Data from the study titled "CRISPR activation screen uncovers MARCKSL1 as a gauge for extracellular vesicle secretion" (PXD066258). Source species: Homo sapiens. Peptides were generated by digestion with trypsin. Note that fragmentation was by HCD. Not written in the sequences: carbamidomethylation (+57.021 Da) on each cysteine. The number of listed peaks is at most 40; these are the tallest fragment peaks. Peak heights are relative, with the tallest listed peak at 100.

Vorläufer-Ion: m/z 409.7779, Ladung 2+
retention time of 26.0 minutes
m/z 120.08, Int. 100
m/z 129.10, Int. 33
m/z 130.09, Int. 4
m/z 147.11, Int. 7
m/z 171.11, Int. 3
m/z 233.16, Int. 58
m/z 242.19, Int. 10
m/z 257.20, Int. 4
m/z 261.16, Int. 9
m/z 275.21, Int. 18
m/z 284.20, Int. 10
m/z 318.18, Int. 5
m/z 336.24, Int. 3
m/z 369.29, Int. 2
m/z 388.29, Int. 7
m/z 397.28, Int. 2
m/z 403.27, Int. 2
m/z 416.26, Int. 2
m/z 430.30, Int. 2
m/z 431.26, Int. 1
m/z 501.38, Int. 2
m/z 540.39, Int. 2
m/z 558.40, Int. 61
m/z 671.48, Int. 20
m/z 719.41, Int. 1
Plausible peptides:
1. FLGLIKK (0.80)
2. FLGLLKK (0.20)
The I/L forms fit the peaks equally well.
Annotated peaks, assuming the first:
- 147.11: y1
- 275.21: y2
- 388.29: y3
- 501.38: y4
- 558.40: y5
- 671.48: y6
- 336.24: y6²⁺
- 261.16: b2
- 318.18: b3
- 431.26: b4
- 129.10: y1-H2O
- 130.09: y1-NH3
- 257.20: y2-H2O
- 233.16: a2
- 403.27: a4
- 171.11: LG internal
- 242.19: IK internal
- 284.20: LGL internal
- 397.28: LGLI internal
- 120.08: immonium F